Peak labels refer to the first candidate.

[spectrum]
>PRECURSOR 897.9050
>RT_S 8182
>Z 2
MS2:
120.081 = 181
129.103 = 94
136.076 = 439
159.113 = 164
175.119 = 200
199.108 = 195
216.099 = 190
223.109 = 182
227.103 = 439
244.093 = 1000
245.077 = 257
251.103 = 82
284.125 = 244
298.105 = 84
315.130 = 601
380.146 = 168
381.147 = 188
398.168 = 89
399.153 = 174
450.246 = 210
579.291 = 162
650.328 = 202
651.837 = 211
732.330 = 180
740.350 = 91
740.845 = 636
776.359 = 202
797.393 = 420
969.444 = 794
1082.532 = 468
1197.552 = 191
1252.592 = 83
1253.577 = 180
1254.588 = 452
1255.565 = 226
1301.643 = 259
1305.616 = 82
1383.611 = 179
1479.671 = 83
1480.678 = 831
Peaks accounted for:
ion	m/z
y1	175.119
y3	450.246
y4	579.291
y5	650.328
y6	797.393
y8	969.444
y9	1082.532
y10	1197.552
y11	1254.588
y12	1383.611
y13	1480.678
y13(2+)	740.845
y14(2+)	776.359
b2	244.093
b3	315.130
y13-NH3(2+)	732.330
b3-NH3	298.105
a2	216.099
PE-CO internal	199.108
PE internal	227.103
PEG internal	284.125
PEGN[Deamidated] internal	399.153
imm F	120.081
Rank 1: NEAPEGN[Deamidated]LGDFAEFQR
Assignment confidence: 99%
PTMs: deamidation on N7 | Molecular formula: C77H111N21O29 | Theoretical neutral mass: 1793.7857 Da | Cleavages seen: 12 of 15 | Source protein: General transcription factor 3C polypeptide 4 (GTF3C4, Q9UKN8) | Organism: Homo sapiens | Precursor neutral mass: 1793.795 Da | Order not shown by the fragments: N1-E2, G9-D10, F14-Q15

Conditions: Sample species: Homo sapiens. The sample: material: cell line. Digestion of the proteins employed trypsin. Fragmentation technique: HCD.